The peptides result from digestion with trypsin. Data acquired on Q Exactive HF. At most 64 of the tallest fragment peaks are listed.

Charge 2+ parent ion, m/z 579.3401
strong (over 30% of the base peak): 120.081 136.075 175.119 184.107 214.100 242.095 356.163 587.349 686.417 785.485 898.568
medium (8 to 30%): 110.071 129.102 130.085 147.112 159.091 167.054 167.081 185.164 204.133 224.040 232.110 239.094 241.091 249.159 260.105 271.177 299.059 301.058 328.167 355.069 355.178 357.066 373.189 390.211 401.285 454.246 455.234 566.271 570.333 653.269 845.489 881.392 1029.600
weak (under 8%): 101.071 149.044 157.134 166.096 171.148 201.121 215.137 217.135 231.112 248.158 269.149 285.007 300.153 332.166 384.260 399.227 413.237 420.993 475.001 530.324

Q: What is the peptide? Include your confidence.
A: QMIVVGELLR
Estimated probability: 0.99

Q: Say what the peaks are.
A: 101.071 a1; 175.119 y1; 232.110 a2; 242.095 b2-18; 260.105 b2; 271.177 y2-17; 300.153 GEL internal; 355.178 b3-18; 356.163 b3-17; 373.189 b3; 384.260 y3-17; 401.285 y3; 413.237 GELL internal; 454.246 b4-18; 455.234 b4-17; 530.324 y4; 570.333 precursor-18^2; 587.349 y5; 686.417 y6; 785.485 y7; 898.568 y8; 1029.600 y9

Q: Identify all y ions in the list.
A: y1, y3, y4, y5, y6, y7, y8 and y9.

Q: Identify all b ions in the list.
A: b2 and b3.

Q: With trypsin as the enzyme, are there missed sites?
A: None present.

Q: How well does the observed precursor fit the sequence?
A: Against the calculated m/z of 579.3392, the error is +1.6 ppm.